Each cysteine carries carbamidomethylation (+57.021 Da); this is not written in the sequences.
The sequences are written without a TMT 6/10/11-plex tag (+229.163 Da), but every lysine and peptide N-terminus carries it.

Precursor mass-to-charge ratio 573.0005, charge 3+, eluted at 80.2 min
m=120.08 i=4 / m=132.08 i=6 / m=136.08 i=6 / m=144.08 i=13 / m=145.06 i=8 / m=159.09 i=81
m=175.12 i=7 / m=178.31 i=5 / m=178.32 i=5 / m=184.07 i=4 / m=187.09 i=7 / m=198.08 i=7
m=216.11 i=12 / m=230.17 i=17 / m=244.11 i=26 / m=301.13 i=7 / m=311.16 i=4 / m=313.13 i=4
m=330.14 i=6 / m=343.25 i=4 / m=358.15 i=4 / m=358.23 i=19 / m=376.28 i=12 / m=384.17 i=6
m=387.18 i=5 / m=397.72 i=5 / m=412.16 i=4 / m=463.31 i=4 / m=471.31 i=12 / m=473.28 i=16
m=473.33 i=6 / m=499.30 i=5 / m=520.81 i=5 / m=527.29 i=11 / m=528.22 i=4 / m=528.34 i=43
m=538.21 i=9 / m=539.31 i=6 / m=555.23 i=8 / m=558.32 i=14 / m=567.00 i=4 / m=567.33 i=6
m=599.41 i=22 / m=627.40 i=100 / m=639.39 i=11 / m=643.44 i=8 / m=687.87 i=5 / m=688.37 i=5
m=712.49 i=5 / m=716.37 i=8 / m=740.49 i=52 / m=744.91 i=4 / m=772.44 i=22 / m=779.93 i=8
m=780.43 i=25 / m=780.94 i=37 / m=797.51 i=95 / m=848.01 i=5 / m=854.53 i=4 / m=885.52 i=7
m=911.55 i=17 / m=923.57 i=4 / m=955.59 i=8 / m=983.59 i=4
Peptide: unassigned

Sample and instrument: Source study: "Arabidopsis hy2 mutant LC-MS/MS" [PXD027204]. Source organism: Arabidopsis thaliana. For digestion, trypsin was used. Peptides were fragmented with HCD and the spectra were recorded on Orbitrap Fusion Lumos.